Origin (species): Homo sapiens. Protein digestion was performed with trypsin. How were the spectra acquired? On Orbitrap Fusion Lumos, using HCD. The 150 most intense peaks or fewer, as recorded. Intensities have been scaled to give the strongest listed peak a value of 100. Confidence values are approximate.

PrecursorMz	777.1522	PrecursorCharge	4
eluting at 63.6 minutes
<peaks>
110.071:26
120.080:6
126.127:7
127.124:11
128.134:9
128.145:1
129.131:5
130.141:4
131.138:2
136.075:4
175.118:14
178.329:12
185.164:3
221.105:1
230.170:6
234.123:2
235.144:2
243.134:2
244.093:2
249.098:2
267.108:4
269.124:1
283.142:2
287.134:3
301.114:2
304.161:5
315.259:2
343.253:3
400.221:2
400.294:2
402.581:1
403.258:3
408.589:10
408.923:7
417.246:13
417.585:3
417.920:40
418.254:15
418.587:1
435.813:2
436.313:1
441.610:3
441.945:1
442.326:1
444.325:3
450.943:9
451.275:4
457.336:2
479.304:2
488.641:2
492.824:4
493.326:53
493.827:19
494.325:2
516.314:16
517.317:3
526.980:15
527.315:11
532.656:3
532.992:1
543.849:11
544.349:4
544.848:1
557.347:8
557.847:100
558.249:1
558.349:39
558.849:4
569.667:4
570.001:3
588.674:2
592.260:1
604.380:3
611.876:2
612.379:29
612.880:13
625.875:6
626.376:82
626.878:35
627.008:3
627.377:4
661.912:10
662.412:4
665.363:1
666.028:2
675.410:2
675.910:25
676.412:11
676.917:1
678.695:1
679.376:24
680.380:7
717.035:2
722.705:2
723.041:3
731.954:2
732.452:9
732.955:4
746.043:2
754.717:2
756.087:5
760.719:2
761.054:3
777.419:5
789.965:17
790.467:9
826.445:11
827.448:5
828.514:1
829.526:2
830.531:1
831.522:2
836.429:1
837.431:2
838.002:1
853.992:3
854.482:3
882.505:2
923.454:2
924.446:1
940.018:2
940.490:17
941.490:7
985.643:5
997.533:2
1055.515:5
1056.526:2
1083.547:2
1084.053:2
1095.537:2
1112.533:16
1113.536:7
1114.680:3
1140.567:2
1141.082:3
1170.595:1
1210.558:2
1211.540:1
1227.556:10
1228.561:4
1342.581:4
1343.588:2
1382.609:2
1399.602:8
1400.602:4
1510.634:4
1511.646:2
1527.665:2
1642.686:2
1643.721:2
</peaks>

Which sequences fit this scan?
#1 [TMT6plex]-IVK[TMT6plex]ADEHVIDQGDDGDNFYVIER, probability 0.99

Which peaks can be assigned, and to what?
- y1, 175.118
- y2, 304.161
- y3, 417.246
- y4, 516.314
- y5, 679.376
- y6, 826.445
- y7, 940.490
- y8, 1055.515
- y9, 1112.533
- y10, 1227.556
- y11, 1342.581
- y12, 1399.602
- y13, 1527.665
- y14, 1642.686
- b1, 343.253
- b2, 442.326
- b3 2+, 400.294
- b4 2+, 435.813
- b5, 985.643
- b5 2+, 493.326
- b6, 1114.680
- b6 2+, 557.847
- b7 2+, 626.376
- b7 3+, 417.920
- b8 2+, 675.910
- b8 3+, 450.943
- b9 2+, 732.452
- b9 3+, 488.641
- b10 2+, 789.965
- b10 3+, 526.980
- b11 2+, 853.992
- b11 3+, 569.667
- b12 2+, 882.505
- b12 3+, 588.674
- b13 2+, 940.018
- b14 2+, 997.533
- b14 3+, 665.363
- b16 2+, 1083.547
- b16 3+, 722.705
- b17 2+, 1140.567
- b17 3+, 760.719
- y2-NH3, 287.134
- y3-NH3, 400.221
- y7-NH3, 923.454
- y13-NH3, 1510.634
- a1, 315.259
- int. IE, 243.134
- int. DQ, 244.093
- int. EH-H2O, 249.098
- int. EH, 267.108
- int. DQG, 301.114
- int. VK[TMT6plex], 457.336
- imm H, 110.071
- imm F, 120.080
- imm Y, 136.075
- tag ion, 230.170
- tag reporter, 126.127
- tag reporter, 127.124
- tag reporter, 128.134
- tag reporter, 129.131
- tag reporter, 130.141
- tag reporter, 131.138
- b7 3+ M+1, 418.254
- b7 3+ M+2, 418.587
- b4 2+ M+1, 436.313
- b8 3+ M+1, 451.275
- b5 2+ M+1, 493.827
- b5 2+ M+2, 494.325
- y4 M+1, 517.317
- b10 3+ M+1, 527.315
- b6 2+ M+1, 558.349
- b6 2+ M+2, 558.849
- b11 3+ M+1, 570.001
- b7 2+ M+1, 626.878
- b7 2+ M+2, 627.377
- b8 2+ M+1, 676.412
- b8 2+ M+2, 676.917
- y5 M+1, 680.380
- b16 3+ M+1, 723.041
- b9 2+ M+1, 732.955
- b17 3+ M+1, 761.054
- b10 2+ M+1, 790.467
- y6 M+1, 827.448
- y7 M+1, 941.490
- y8 M+1, 1056.526
- b16 2+ M+1, 1084.053
- y9 M+1, 1113.536
- y10 M+1, 1228.561
- y11 M+1, 1343.588
- y12 M+1, 1400.602
- y13-NH3 M+1, 1511.646